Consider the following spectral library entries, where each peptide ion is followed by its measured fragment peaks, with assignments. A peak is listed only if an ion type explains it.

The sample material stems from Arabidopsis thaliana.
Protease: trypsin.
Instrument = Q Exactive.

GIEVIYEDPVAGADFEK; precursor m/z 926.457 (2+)
399.222 27 b4
511.253 6 internal PVAGAD
609.292 4 y5
666.311 18 y6
737.352 21 y7
933.470 85 y9
1048.496 27 y10
1177.542 29 y11
1340.602 100 y12
1453.686 54 y13
Confidence: 99%

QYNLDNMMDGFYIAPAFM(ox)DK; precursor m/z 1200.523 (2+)
406.175 11 b3
409.176 9 y3
502.233 10 b4-NH3
519.253 4 b4
556.246 14 y4
578.232 6 internal PAFM(ox)D
627.284 5 y5
660.337 49 y6-CH4SO
706.332 5 y6-H2O
724.335 100 y6
731.374 22 y7-CH4SO
777.365 4 y7-H2O
795.374 55 y7
862.341 31 b7-NH3
908.458 13 y8
1071.526 20 y9
1275.612 19 y11
1390.641 19 y12
1521.681 33 y13
Confidence: 99%

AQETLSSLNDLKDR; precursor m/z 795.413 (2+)
329.151 10 b3
412.184 8 b4-H2O
543.281 2 b5
631.342 5 y11 2+
646.356 8 y5
686.857 3 y12-H2O 2+
695.862 11 y12 2+
750.890 8 y13-H2O 2+
760.397 16 y6
786.410 9 p-H2O 2+
873.480 14 y7
960.513 35 y8
1029.529 8 y9-H2O
1047.545 100 y9
1160.635 55 y10
1261.677 43 y11
1390.724 83 y12
Confidence: 99%